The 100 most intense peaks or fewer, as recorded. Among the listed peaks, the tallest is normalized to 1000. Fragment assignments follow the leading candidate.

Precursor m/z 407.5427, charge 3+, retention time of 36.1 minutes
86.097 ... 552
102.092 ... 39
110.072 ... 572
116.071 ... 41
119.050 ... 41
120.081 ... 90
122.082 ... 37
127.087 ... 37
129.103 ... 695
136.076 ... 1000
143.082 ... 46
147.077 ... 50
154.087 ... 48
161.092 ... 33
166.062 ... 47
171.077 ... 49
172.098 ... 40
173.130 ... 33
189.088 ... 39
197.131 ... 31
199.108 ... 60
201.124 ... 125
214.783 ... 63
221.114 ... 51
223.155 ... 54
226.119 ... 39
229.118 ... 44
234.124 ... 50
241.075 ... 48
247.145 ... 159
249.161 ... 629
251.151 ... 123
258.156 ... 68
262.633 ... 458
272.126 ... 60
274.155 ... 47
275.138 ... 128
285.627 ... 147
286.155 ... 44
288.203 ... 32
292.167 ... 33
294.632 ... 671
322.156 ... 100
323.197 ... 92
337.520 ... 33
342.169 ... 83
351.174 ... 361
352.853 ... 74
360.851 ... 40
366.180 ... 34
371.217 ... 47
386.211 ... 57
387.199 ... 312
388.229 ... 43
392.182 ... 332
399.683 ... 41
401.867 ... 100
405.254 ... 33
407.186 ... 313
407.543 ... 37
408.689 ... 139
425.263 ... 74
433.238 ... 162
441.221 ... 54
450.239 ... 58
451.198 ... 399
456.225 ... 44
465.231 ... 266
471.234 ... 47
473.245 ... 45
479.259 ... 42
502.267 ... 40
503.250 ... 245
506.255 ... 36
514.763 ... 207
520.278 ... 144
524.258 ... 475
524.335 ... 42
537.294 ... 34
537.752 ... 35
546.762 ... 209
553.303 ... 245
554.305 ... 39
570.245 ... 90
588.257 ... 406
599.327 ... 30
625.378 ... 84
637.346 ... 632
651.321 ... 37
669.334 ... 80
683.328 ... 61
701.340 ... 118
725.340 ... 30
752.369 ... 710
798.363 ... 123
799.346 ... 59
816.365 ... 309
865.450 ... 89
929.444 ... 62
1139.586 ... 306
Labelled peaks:
m/z 322.156: y(2)
m/z 451.198: y(3)
m/z 588.257: y(4)
m/z 294.632: y(4)++
m/z 701.340: y(5)
m/z 351.174: y(5)++
m/z 816.365: y(6)
m/z 929.444: y(7)
m/z 465.231: y(7)++
m/z 546.762: y(8)++
m/z 292.167: b(2)
m/z 405.254: b(3)
m/z 520.278: b(4)
m/z 450.239: b(7)++
m/z 258.156: y(2)-CH4SO
m/z 387.199: y(3)-CH4SO
m/z 524.258: y(4)-CH4SO
m/z 570.245: y(4)-H2O
m/z 262.633: y(4)-CH4SO++
m/z 285.627: y(4)-H2O++
m/z 637.346: y(5)-CH4SO
m/z 683.328: y(5)-H2O
m/z 342.169: y(5)-H2O++
m/z 752.369: y(6)-CH4SO
m/z 798.363: y(6)-H2O
m/z 799.346: y(6)-NH3
m/z 399.683: y(6)-H2O++
m/z 865.450: y(7)-CH4SO
m/z 456.225: y(7)-H2O++
m/z 514.763: y(8)-CH4SO++
m/z 537.752: y(8)-H2O++
m/z 274.155: b(2)-H2O
m/z 275.138: b(2)-NH3
m/z 388.229: b(3)-NH3
m/z 502.267: b(4)-H2O
m/z 503.250: b(4)-NH3
m/z 386.211: precursor-CH4SO+++
m/z 401.867: precursor-NH3+++
m/z 407.543: precursor+++
m/z 201.124: internal LD-CO
m/z 223.155: internal IH-CO
m/z 229.118: internal LD
m/z 251.151: internal IH
m/z 366.180: internal DIH
m/z 392.182: internal YLD
m/z 479.259: internal LDIH
m/z 86.097: imm(L/I)
m/z 110.072: imm(H)
m/z 136.076: imm(Y)
First choice: KYLDIHERM(+15.99) 0.99
Calculated mass: 1219.6019 Da
Precursor mass error: +3.5 ppm
Matched intensity: 69%
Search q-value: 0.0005
Taxon: Homo sapiens

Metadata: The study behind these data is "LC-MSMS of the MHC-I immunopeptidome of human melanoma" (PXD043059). The sample was taken from Homo sapiens. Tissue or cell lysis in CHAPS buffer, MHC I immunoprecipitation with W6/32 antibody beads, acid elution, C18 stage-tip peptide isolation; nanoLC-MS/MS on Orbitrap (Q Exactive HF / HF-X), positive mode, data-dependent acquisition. Sample details: extract: MHC class I immunoprecipitated peptides. The workflow contained no protease digestion step.